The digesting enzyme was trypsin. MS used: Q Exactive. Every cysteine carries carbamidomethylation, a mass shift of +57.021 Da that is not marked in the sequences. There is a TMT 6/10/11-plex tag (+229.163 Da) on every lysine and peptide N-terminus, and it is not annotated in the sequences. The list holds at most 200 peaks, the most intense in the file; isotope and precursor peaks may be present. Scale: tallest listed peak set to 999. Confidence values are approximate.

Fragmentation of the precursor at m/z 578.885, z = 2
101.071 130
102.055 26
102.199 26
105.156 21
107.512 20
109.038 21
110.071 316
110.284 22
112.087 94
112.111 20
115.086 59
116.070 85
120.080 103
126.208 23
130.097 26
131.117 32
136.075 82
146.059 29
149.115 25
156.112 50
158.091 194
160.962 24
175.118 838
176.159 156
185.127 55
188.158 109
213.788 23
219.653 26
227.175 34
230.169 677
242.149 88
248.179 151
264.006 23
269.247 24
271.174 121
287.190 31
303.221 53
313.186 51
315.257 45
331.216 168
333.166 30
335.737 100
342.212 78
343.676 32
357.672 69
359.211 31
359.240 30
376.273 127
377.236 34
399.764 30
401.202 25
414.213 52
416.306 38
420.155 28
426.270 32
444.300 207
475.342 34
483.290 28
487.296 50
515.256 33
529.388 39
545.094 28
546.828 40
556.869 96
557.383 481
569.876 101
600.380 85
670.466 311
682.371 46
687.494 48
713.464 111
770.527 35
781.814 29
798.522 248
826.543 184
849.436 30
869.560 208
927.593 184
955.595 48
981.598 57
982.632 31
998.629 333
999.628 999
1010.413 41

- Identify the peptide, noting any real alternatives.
  1) TLLLQALR	99%

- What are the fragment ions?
  101.071 → imm(Q)
112.087 → imm(R-NH3)
158.091 → y1-NH3+
175.118 → y1+
185.127 → int. AL
227.175 → int. LL
230.169 → cleaved tag
242.149 → int. LQ
271.174 → y2-NH3+
303.221 → a1+
313.186 → int. LQA
331.216 → b1+
342.212 → y3-NH3+
359.240 → y3+
416.306 → a2+
426.270 → int. LLQA
444.300 → b2+
487.296 → y4+
529.388 → a3+
557.383 → b3+
569.876 → precursor-H2O++
600.380 → y5+
670.466 → b4+
713.464 → y6+
770.527 → a5+
798.522 → b5+
826.543 → y7+
869.560 → b6+

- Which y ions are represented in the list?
  y1, y3, y4, y5, y6 and y7.

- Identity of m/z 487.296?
  Peak at m/z 487.296, assigned y4+: the last 4 residues (QALR), charge 1+.